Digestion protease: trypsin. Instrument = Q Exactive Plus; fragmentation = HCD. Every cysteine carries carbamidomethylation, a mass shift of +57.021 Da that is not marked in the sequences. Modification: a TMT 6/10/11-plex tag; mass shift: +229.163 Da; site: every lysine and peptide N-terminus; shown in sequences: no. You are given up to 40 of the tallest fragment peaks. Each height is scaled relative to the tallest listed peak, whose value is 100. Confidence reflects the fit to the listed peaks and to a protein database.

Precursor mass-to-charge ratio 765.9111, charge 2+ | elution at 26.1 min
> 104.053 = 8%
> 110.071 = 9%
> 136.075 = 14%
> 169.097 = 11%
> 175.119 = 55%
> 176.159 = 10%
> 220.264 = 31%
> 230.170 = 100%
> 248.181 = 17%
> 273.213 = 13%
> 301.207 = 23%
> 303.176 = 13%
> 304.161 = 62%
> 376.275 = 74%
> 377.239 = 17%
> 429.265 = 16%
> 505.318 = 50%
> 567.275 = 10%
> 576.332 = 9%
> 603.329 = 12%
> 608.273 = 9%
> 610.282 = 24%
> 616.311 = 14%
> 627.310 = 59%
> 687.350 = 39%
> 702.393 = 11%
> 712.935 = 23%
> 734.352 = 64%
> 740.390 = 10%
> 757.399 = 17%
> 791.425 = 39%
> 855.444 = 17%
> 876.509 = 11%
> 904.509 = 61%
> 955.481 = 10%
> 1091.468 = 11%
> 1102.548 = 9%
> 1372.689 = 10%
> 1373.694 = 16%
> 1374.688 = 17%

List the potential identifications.
AQFSQIPPEER, 0.99

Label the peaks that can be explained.
y1 (175.119); tag ion (230.170); a1 (273.213); b1 (301.207); y2 (304.161); b2 (429.265); b3 (576.332); y5-NH3 (610.282); y5 (627.310); y6 (740.390); p-NH3²⁺ (757.399); b5 (791.425); a6 (876.509); b6 (904.509); y8 (955.481); y9 (1102.548)

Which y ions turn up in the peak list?
y1, y2, y5, y6, y8 and y9.

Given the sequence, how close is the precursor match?
Calculated m/z 765.9093 implies an error of +2.3 ppm.

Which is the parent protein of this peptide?
ABC transporter substrate-binding protein (DQK91_02325, A0A6P1ZQC5), residues 181 to 191.

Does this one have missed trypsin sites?
It has none.